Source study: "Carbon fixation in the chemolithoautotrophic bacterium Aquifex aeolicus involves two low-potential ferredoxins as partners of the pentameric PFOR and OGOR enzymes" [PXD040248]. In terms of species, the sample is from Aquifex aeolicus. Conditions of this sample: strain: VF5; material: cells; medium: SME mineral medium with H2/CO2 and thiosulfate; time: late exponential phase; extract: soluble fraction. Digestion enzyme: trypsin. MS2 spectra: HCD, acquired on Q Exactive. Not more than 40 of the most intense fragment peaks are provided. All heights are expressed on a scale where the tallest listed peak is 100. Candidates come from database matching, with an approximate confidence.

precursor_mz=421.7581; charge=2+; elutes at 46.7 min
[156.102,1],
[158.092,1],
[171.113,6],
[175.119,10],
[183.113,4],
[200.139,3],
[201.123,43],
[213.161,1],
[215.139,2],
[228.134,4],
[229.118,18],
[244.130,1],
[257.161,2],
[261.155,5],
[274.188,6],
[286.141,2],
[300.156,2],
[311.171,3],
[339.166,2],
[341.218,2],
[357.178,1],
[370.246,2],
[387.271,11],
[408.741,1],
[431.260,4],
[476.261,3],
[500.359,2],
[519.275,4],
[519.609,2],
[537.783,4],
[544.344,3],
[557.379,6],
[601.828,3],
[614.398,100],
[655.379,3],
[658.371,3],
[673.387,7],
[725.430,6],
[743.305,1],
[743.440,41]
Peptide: VEGGIIVR
P(correct): 99%
PTMs: none | Formula: C37H67N11O11 | Precursor error: -0.6 ppm | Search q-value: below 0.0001 | Measured neutral mass: 841.502 Da | Order taken from the database: none
Annotation: y1-NH3 at 158.092, y1 at 175.119, a2 at 201.123, internal-IV at 213.161, internal-GGI at 228.134, b2 at 229.118, y2-NH3 at 257.161, y2 at 274.188, b3 at 286.141, internal-GGII at 341.218, internal-EGGI at 357.178, y3-NH3 at 370.246, y3 at 387.271, y4 at 500.359, y5 at 557.379, y6 at 614.398, y7-H2O at 725.430, y7 at 743.440
Probable second peptide in the scan: AVELGINK/2 at m/z 422.25, with b2 at 171.113, y2 at 261.155, b3 at 300.156, y4 at 431.260, y5 at 544.344, y6 at 673.387